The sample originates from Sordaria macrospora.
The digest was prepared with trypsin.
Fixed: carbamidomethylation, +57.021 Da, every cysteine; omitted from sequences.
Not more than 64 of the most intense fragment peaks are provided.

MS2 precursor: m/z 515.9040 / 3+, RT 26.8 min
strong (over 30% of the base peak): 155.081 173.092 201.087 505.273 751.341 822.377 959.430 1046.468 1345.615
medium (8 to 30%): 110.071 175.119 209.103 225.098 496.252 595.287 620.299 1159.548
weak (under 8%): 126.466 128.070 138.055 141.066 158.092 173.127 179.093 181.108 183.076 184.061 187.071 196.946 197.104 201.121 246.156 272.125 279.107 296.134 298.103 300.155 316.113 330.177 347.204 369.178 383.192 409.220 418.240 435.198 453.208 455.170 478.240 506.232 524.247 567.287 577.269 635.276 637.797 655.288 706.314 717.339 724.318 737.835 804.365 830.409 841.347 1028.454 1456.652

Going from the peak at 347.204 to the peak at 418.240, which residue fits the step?
The gap amounts to 71.036; the matching residue is alanine (A) at residue mass 71.037.

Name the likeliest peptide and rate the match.
AEADLSHAMDSATAR - 99%

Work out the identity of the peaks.
175.119 = y1; 246.156 = y2; 347.204 = y3; 418.240 = y4; 505.273 = y5; 620.299 = y6; 751.341 = y7; 822.377 = y8; 959.430 = y9; 1046.468 = y10; 1159.548 = y11; 637.797 = y12++; 1345.615 = y13; 737.835 = y14++; 201.087 = b2; 272.125 = b3; 724.318 = b7; 158.092 = y1-NH3; 330.177 = y3-NH3; 804.365 = y8-H2O; 1028.454 = y10-H2O; 1456.652 = y14-H2O; 183.076 = b2-H2O; 706.314 = b7-H2O; 173.092 = a2; 181.108 = int HA-CO; 187.071 = int AD; 197.104 = int SH-CO; 209.103 = int HA; 225.098 = int SH; 296.134 = int SHA; 298.103 = int EAD-H2O; 300.155 = int ADL; 316.113 = int EAD; 409.220 = int LSHA; 453.208 = int DLSH; 455.170 = int HAMD; 110.071 = imm H

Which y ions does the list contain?
y1, y2, y3, y4, y5, y6, y7, y8, y9, y10, y11, y12, y13 and y14.

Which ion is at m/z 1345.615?
That peak, m/z 1345.615, is y13: the last 13 residues (ADLSHAMDSATAR), charge 1+.